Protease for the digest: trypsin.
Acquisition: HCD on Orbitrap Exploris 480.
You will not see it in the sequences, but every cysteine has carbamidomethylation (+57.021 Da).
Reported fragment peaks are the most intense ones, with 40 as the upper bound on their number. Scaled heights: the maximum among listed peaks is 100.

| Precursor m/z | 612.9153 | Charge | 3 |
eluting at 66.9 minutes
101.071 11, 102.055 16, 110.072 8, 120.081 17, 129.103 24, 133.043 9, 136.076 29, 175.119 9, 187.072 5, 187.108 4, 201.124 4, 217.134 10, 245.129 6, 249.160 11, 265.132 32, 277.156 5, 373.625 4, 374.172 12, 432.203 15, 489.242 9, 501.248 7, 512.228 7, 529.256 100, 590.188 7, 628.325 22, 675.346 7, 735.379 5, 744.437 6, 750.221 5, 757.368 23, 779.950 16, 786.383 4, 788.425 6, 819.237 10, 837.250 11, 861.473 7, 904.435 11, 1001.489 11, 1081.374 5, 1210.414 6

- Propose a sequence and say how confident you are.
  1. ADCNGACSPFEVPPCR	90%

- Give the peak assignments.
  175.119 -> y1, 432.203 -> y3, 529.256 -> y4, 265.132 -> y4^2, 628.325 -> y5, 757.368 -> y6, 904.435 -> y7, 1001.489 -> y8, 501.248 -> y8^2, 187.072 -> b2, 512.228 -> y4-NH3, 819.237 -> b8-NH3, 217.134 -> internal-PF-CO, 245.129 -> internal-PF, 374.172 -> internal-PFE, 102.055 -> immonium E, 120.081 -> immonium F, 133.043 -> immonium C(cam)

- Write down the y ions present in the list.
  y1, y3, y4, y5, y6, y7 and y8.

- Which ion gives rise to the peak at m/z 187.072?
  m/z 187.072 is b2: the first 2 residues (AD), charge 1+.